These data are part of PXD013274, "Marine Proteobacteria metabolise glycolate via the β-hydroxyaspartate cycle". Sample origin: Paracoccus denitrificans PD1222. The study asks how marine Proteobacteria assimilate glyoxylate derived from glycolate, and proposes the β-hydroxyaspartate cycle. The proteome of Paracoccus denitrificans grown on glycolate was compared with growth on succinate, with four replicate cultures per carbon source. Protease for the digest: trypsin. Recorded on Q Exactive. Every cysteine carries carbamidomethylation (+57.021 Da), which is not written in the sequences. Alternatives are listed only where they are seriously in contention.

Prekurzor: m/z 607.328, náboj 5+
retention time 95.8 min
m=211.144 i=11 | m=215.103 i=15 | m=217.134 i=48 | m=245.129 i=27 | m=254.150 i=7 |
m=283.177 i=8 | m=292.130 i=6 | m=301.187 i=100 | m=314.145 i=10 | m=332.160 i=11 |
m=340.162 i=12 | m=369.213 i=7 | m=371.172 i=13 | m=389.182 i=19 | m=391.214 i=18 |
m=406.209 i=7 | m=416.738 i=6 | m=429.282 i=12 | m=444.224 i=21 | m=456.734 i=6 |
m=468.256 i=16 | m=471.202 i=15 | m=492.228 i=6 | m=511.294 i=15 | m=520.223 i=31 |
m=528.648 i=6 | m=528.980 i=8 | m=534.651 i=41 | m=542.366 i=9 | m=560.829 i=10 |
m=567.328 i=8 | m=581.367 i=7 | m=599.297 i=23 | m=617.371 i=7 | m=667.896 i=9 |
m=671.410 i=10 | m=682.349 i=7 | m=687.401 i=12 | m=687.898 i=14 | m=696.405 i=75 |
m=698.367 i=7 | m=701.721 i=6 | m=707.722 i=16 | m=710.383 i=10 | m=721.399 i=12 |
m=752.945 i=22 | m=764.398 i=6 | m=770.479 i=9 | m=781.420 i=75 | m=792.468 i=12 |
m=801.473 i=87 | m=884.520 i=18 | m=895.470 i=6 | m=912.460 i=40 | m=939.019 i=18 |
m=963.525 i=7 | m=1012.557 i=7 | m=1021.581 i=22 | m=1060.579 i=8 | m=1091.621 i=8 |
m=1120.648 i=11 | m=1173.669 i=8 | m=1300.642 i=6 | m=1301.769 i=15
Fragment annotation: 211.14 [internal PI], 215.10 [b2], 217.13 [internal PF-28], 245.13 [internal PF], 283.18 [y3-18], 292.13 [internal FSG], 301.19 [y3], 332.16 [internal PFS], 340.16 [internal PGNA], 369.21 [internal PIGT], 389.18 [internal PFSG], 391.21 [b8^2], 429.28 [y4], 456.73 [b9^2], 471.20 [internal PGNAM], 511.29 [y9^2], 520.22 [internal PFSGM], 534.65 [y15^3], 542.37 [y5], 560.83 [y10^2], 581.37 [internal PIGTIV], 617.37 [y11^2], 667.90 [y12^2], 671.41 [y6], 687.40 [y13-18^2], 687.90 [y13-17^2], 696.41 [y13^2], 707.72 [y20^3], 710.38 [b7], 752.95 [y14^2], 764.40 [b8-17], 770.48 [y7], 781.42 [b8], 792.47 [y15-18^2], 801.47 [y15^2], 884.52 [y8], 912.46 [b9], 939.02 [y18^2], 1012.56 [y19^2], 1021.58 [y9], 1120.65 [y10], 1300.64 [b13]
Candidate: VDVKPGNAMPFSGMPIGTIVHNVELKPGK
Estimated probability: 99%
Mods: none
Calculated mass: 3031.5987 Da
Backbone bonds with an ion: 20 of 28
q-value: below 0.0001
Source protein: Large ribosomal subunit protein uL2 (rplB, A1B030)
Protein positions: 122-150
Organism: Paracoccus denitrificans
Neutral mass: 3031.604 Da